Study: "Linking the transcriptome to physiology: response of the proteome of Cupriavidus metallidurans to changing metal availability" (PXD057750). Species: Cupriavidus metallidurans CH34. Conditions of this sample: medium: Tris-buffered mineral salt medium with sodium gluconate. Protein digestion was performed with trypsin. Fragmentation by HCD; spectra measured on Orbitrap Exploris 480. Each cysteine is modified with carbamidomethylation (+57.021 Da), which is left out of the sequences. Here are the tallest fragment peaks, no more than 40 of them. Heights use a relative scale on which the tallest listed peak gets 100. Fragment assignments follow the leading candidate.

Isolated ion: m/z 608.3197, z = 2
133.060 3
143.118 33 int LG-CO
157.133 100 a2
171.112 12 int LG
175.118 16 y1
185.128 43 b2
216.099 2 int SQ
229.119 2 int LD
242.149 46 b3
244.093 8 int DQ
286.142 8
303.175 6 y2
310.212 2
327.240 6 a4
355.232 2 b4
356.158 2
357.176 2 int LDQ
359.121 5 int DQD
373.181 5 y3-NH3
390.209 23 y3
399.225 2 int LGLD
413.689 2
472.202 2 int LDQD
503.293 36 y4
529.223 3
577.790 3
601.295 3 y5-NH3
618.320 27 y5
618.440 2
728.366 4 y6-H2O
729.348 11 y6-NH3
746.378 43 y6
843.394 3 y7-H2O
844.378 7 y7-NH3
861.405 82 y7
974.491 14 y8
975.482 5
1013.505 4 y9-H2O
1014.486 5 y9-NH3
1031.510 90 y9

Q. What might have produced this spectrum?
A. ALGLDQDLSQR (prob. 0.99)

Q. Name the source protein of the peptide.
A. Glutathione-dependent peroxiredoxin (Rmet_3122, Q1LIN2), residues 115 to 125.

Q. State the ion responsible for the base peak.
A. Peak m/z 157.133 -> a2: the first 2 residues (AL), charge 1+, minus CO.